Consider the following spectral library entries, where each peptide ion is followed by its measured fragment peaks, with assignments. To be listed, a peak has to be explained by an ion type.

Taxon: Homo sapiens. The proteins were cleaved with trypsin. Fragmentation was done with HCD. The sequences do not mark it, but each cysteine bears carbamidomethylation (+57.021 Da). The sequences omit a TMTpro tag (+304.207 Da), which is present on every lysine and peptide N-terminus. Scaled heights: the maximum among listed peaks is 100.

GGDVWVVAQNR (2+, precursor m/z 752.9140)
159.092 23 immonium W
175.119 54 y1
272.135 11 y2-NH3
289.163 10 y2
305.215 11 intact tag
488.257 14 y4
534.285 34 b3
587.323 16 y5
633.353 45 b4
819.426 43 b5
872.471 15 y7
918.498 29 b6
971.538 100 y8
ID confidence: almost certain

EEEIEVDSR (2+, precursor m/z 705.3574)
158.092 7 y1-NH3
175.119 17 y1
245.124 7 y2-NH3
262.151 100 y2
305.215 24 intact tag
434.257 9 b1
476.246 6 y4
563.304 5 b2
692.342 16 b3
718.371 8 y6
805.428 8 b4
934.469 13 b5
976.458 4 y8
1148.563 10 b7
ID confidence: almost certain

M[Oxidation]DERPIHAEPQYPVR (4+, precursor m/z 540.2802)
110.071 100 immonium H
136.076 20 immonium Y
169.133 4 int PV-CO
175.119 34 y1
197.128 5 int PV
198.123 4 int PQ-CO
226.118 21 int PQ
305.216 8 intact tag
354.213 13 y3-NH3
371.240 30 y3
371.697 6 y6-NH3(2+)
380.211 12 y6(2+)
389.181 5 int PQY
400.544 8 b7(3+)
400.880 10 b7(3+) iso1
496.288 8 int ERPI
503.279 18 b2-CH4SO
517.278 5 y4-NH3
531.782 40 b6(2+)
534.302 30 y4
567.277 14 b2
600.311 13 b7(2+)
600.814 16 b7(2+) iso1
635.831 4 b8(2+)
645.332 14 y5-NH3
662.361 20 y5
700.352 6 b9(2+)
700.854 8 b9(2+) iso1
759.413 51 y6
870.450 5 y7-H2O
ID confidence: almost certain

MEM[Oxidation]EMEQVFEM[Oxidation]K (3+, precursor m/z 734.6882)
120.081 50 immonium F
200.139 8 int QV-CO
228.134 5 int QV
233.096 5 int EM-CO
240.098 15 int EQ-H2O
249.124 9 int FE-CO
258.108 9 int EQ
259.075 6 int EM[Oxidation]-H2O
261.090 14 int EM
277.085 16 int EM[Oxidation]
277.117 7 int FE
305.216 20 intact tag
436.256 21 b1
451.321 61 y1
534.358 28 y2-CH4SO
565.298 31 b2
598.355 24 y2
648.333 5 b3-CH4SO
663.400 26 y3-CH4SO
709.388 5 y3-H2O
712.333 26 b3
727.399 18 y3
777.377 19 b4-CH4SO
810.470 36 y4-CH4SO
813.378 7 a4
841.375 100 b4
874.467 23 y4
908.419 13 b5-CH4SO
909.541 6 y5-CH4SO
944.420 7 a5
972.416 27 b5
1037.459 13 b6-CH4SO
1101.459 27 b6
1165.519 10 b7-CH4SO
1229.516 12 b7
ID confidence: almost certain